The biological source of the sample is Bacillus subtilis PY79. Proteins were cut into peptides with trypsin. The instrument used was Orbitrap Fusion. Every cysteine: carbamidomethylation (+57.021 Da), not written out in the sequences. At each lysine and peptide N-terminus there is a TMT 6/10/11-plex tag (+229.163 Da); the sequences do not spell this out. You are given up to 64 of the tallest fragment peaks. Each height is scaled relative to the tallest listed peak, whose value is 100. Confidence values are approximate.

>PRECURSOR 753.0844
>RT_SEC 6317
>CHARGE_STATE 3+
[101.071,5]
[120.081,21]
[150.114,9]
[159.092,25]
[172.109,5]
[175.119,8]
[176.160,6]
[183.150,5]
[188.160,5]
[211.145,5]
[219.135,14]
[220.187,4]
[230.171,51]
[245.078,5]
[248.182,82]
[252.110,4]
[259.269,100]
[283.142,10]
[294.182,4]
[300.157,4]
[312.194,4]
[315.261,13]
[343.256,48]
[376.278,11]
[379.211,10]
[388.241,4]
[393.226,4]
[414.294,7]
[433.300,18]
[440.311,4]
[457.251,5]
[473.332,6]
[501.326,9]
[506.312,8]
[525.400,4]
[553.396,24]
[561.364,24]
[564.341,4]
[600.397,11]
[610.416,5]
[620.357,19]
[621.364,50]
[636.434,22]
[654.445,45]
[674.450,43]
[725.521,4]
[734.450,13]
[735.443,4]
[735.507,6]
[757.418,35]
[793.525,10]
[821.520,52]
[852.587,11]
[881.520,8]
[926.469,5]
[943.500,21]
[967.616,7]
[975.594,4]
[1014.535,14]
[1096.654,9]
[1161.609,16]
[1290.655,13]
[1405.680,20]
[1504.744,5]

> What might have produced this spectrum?
LPITVVN[+0.9840]EFAWHNLFAR
Assignment confidence: 99%

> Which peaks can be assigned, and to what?
F immonium: 120.081
W immonium: 159.092
y(1): 175.119
internal PI-CO: 183.150
internal PI: 211.145
intact tag: 230.171
internal N[+0.9840]E: 245.078
internal HN: 252.110
internal PIT-H2O: 294.182
internal PIT: 312.194
a(1): 315.261
b(1): 343.256
y(6)^2: 379.211
y(3): 393.226
b(2): 440.311
y(4): 506.312
a(3): 525.400
b(3): 553.396
y(5): 620.357
b(4)-H2O: 636.434
b(4): 654.445
b(5)-H2O: 735.507
y(6): 757.418
b(6): 852.587
y(7)-NH3: 926.469
y(7): 943.500
b(7): 967.616
y(8): 1014.535
b(8): 1096.654
y(9): 1161.609
y(10): 1290.655
y(11): 1405.680
y(12): 1504.744

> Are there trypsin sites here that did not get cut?
Missed cleavages: none.

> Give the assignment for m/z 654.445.
At m/z 654.445 the ion is b(4), which denotes the first 4 residues (LPIT), charge 1+.

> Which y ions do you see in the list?
y1, y3, y4, y5, y6, y7, y8, y9, y10, y11 and y12.